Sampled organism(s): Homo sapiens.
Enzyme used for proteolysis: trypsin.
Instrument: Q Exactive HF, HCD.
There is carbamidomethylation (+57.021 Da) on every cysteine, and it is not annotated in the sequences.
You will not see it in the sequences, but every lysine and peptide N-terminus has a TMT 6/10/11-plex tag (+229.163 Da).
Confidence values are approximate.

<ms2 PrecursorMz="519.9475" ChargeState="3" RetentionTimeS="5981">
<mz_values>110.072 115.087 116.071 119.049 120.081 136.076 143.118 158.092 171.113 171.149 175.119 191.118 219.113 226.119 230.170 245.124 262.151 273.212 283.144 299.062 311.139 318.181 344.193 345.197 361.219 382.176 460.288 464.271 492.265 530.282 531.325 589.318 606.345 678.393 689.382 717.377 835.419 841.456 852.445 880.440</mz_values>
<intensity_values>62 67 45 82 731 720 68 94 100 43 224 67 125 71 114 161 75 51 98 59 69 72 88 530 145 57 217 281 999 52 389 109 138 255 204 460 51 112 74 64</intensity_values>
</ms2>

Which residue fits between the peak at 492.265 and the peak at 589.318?
Gap of 97.053 observed, consistent with residue mass 97.053 for proline (P).

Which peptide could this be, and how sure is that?
DFPQYFAVVSR 99%

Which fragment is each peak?
y1	175.119
y2	262.151
y3	361.219
y4	460.288
y5	531.325
y6	678.393
y7	841.456
b1	345.197
b2	492.265
b3	589.318
b4	717.377
b5	880.440
y1-17	158.092
y2-17	245.124
y3-17	344.193
a2	464.271
a4	689.382
a5	852.445
AV-28 internal	143.118
AV internal	171.113
FA-28 internal	191.118
FA internal	219.113
PQ internal	226.119
YF-28 internal	283.144
YF internal	311.139
FAV internal	318.181
YFA internal	382.176
imm. F	120.081
imm. Y	136.076
cleaved tag	230.170

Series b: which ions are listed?
b1, b2, b3, b4 and b5.